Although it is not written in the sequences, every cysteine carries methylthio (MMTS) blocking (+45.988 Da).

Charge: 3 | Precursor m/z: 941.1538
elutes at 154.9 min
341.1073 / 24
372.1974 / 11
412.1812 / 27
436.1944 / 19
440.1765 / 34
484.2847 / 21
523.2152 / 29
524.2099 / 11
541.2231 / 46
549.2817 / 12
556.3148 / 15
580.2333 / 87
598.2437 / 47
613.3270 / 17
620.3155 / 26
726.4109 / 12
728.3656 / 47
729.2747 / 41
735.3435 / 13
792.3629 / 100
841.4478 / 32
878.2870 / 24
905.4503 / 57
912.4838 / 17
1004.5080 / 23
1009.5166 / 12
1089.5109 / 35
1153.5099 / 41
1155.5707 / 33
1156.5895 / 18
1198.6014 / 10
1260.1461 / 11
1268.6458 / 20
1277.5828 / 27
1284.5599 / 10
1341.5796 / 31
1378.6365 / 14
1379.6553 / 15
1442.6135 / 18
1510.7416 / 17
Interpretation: SSKPLELNNTNINQLDQWIEHLSK (prob. 0.90)
PTMs: none
Theoretical neutral mass: 2820.4406 Da
Precursor mass error: -0.4 ppm
Share of listed intensity explained: 14%
Bonds covered: 9 of 23
Protein match: Serine/threonine-protein phosphatase PP2A-1 catalytic subunit (PPH21, P23594)
Position in protein: 56-79
Fragment matches: 484.2847 y4, 613.3270 y5, 726.4109 y6, 912.4838 y7, 1155.5707 y9, 1268.6458 y10, 1510.7416 y12, 1260.1461 y21^2+, 1198.6014 b11

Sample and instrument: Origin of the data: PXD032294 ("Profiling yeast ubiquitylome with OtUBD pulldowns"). The origin of the sample is Saccharomyces cerevisiae. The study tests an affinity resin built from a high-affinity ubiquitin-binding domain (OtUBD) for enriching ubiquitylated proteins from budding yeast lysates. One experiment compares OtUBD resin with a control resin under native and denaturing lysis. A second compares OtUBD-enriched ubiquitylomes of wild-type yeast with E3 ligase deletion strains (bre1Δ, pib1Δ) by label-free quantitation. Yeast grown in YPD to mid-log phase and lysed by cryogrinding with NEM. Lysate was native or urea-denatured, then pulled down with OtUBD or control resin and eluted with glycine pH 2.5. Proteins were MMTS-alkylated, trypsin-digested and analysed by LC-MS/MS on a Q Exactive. Sample conditions: material: whole cell lysate, affinity pulldown eluate; medium: YPD; time: mid-exponential phase. Digestion: trypsin. The instrument was Q Exactive.